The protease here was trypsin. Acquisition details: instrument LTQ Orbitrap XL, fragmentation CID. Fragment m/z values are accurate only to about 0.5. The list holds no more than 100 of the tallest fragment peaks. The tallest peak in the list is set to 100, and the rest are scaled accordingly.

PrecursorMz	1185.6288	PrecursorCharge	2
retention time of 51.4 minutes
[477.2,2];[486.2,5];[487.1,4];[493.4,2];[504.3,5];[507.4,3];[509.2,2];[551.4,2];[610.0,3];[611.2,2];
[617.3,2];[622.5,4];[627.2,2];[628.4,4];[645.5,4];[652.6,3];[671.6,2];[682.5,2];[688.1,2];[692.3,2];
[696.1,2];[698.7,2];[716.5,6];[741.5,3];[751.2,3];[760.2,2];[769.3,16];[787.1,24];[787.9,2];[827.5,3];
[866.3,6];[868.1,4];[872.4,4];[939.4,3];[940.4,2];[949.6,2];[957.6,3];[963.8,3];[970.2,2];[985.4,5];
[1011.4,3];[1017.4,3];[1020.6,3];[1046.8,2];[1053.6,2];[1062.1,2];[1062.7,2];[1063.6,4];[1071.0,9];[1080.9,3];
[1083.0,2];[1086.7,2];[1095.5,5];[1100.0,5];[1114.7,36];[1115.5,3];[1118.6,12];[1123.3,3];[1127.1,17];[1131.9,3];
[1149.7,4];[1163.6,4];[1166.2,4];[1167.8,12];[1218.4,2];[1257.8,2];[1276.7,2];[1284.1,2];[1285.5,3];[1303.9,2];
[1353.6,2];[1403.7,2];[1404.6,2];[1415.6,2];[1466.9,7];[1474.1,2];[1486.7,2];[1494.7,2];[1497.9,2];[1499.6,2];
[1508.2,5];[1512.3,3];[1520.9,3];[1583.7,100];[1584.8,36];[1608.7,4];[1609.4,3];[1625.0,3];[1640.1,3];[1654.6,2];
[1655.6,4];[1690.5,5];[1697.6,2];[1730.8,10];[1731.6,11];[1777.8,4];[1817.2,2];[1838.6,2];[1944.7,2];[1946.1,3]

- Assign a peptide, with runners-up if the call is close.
  1) AAPSVTLFPPSSEELQANKATLV (99%)

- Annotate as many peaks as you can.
  645.5 y6 | 716.5 y7 | 957.6 y9 | 1583.7 y15 | 1730.8 y16 | 1114.7 y21²⁺ | 787.1 b8 | 1654.6 b16 | 1071.0 b21²⁺ | 1127.1 b22²⁺ | 627.2 y6-H2O | 939.4 y9-H2O | 1285.5 y12-NH3 | 509.2 b6-H2O | 769.3 b8-H2O | 866.3 b9-H2O | 1584.8 y15 iso1

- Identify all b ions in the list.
  b8, b16, b21 and b22.

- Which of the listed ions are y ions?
  y6, y7, y9, y15, y16 and y21.